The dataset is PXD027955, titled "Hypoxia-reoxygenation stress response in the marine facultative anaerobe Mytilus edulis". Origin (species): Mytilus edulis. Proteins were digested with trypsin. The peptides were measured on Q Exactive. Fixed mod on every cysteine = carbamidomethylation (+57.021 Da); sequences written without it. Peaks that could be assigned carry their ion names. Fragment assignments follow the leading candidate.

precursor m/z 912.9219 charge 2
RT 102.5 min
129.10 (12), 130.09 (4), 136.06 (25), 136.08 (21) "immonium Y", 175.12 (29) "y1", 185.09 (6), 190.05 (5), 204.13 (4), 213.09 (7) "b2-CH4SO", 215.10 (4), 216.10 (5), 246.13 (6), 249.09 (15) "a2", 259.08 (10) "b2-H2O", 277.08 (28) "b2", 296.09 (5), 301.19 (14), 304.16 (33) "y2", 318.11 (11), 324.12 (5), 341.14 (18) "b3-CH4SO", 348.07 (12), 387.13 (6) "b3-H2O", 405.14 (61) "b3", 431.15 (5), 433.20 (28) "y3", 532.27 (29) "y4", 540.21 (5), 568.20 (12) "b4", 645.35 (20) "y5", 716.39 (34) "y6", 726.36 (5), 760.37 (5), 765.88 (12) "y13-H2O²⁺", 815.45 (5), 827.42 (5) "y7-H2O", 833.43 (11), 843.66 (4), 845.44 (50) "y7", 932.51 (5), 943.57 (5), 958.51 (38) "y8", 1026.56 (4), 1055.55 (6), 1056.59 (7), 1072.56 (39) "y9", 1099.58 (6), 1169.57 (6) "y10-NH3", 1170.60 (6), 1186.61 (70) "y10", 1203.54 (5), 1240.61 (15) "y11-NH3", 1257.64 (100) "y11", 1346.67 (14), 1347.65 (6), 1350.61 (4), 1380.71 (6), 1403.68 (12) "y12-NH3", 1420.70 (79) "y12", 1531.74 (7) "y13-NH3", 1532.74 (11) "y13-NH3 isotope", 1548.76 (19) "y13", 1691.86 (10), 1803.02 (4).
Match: M(ox)EQYANNLEALVEER (confidence 99%)
Formula: C76H121N21O29S; Error: -3.7 ppm; Explained intensity: 77%; Species: Mytilus edulis; Residues the ladder does not order: M1-E2